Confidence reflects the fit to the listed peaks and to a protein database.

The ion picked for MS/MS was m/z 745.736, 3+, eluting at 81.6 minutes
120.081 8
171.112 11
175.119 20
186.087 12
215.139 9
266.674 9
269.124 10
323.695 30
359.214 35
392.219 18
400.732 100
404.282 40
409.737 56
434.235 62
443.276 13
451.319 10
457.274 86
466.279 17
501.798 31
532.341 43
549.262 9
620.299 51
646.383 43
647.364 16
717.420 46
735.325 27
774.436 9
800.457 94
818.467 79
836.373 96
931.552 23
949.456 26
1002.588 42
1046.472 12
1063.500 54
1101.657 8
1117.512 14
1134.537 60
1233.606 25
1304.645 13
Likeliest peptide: [TMTpro]-VQNATLAVANITN[Deamidated]ADSATR, confident, 99%
Chemical formula: C87[13C]7H160N26[15N]2O34 | Cleavages seen: 16 of 18 | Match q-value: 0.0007 | From protein: Stomatin (STOM, P27105) | Precursor neutral mass: 2234.186 Da | Residues whose order the peaks leave open: S16-T18
Ions assigned:
120.081 8 unknown
171.112 11 int. AV
175.119 20 y1
186.087 12 int. NA
215.139 9 int. TL
266.674 9 unknown
269.124 10 unknown
323.695 30 unknown
359.214 35 unknown
392.219 18 unknown
400.732 100 unknown
404.282 40 b1
409.737 56 unknown
434.235 62 y4
443.276 13 unknown
451.319 10 unknown
457.274 86 unknown
466.279 17 unknown
501.798 31 unknown
532.341 43 b2
549.262 9 y5
620.299 51 y6
646.383 43 b3
647.364 16 unknown
717.420 46 b4
735.325 27 y7
774.436 9 unknown
800.457 94 b5-H2O
818.467 79 b5
836.373 96 y8
931.552 23 b6
949.456 26 y9
1002.588 42 b7
1046.472 12 y10-NH3
1063.500 54 y10
1101.657 8 b8
1117.512 14 y11-NH3
1134.537 60 y11
1233.606 25 y12
1304.645 13 y13

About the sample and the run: Sample: Homo sapiens. The digesting enzyme was trypsin. Instrument: Orbitrap Exploris 480 (fragmentation by HCD).